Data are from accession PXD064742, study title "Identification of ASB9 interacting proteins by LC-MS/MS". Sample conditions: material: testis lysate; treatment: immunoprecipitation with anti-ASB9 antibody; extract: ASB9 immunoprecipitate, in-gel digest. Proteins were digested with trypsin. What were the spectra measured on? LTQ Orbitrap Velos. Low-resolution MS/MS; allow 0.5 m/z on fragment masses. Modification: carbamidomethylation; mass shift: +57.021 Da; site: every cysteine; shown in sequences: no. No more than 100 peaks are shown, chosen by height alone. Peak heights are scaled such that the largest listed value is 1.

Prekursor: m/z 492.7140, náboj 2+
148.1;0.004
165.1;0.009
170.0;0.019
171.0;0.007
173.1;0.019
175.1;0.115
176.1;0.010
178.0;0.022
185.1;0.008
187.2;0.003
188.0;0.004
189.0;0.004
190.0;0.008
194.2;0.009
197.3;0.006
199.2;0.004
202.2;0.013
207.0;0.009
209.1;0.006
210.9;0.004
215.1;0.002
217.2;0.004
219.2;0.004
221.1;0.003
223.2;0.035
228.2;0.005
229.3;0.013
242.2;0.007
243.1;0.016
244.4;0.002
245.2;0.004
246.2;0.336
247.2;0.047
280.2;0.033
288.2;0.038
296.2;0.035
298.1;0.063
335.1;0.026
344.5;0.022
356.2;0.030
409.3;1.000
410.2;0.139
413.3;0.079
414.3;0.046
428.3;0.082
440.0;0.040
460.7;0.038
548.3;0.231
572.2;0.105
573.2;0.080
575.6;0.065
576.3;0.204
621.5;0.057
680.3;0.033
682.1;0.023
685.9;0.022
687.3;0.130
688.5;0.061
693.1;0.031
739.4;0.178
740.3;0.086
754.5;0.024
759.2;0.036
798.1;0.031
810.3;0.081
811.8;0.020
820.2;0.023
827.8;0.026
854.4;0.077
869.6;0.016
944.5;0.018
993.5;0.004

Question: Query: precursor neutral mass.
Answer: 983.413 Da = 2 × (m/z − 1.00728).

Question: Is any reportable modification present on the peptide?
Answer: Yes. Reportable: cyclisation to pyroglutamate on the N-terminus.

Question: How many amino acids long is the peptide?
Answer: Residue count: 7.

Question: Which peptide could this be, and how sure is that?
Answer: [-17.0265]-QWDYYAR [very strong]

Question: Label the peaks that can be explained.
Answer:
175.1: y1
246.2: y2
280.2: b2-18
298.1: b2
344.5: y5(2+)
409.3: y3
410.2: y3+i
413.3: b3
428.3: y6-18(2+)
548.3: a4
572.2: y4
576.3: b4
687.3: y5
688.5: y5+i
739.4: b5
740.3: b5+i
810.3: b6

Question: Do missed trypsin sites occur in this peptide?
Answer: It has none.

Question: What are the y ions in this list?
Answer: y1, y2, y3, y4 and y5.

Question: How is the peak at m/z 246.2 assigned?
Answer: The ion at m/z 246.2 is y2, corresponding to the last 2 residues (AR), charge 1+.

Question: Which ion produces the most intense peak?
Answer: Ion y3 is the peak at m/z 409.3: the last 3 residues (YAR), charge 1+.